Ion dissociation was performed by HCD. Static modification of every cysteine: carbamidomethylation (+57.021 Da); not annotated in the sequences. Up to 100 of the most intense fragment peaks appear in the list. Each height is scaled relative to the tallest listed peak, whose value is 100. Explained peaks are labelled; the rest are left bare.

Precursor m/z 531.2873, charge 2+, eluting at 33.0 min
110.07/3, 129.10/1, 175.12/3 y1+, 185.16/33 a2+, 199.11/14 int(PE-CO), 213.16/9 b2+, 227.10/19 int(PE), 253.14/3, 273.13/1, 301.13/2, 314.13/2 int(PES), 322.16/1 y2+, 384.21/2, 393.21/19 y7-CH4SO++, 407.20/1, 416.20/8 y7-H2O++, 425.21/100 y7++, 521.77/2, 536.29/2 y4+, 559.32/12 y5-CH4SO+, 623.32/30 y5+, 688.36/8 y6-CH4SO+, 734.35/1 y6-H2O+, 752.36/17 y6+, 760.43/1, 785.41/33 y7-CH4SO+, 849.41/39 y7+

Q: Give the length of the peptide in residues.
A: It has 9 residues.

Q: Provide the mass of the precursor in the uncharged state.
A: With 1.00728 as the proton mass, (m/z − 1.00728) × 2 = 1060.560 Da.

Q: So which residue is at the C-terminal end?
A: Arginine, symbol R.

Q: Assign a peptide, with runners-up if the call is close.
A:
* VIPESTIM[Oxidation]R [confident]

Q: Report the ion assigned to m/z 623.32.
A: The peak at m/z 623.32 is assigned to y5+, which represents the last 5 residues (STIMR), charge 1+.

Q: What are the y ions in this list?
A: y1, y2, y4, y5, y6 and y7.

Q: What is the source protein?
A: A-kinase anchor protein 9 (AKAP9, Q99996), residues 77 to 85.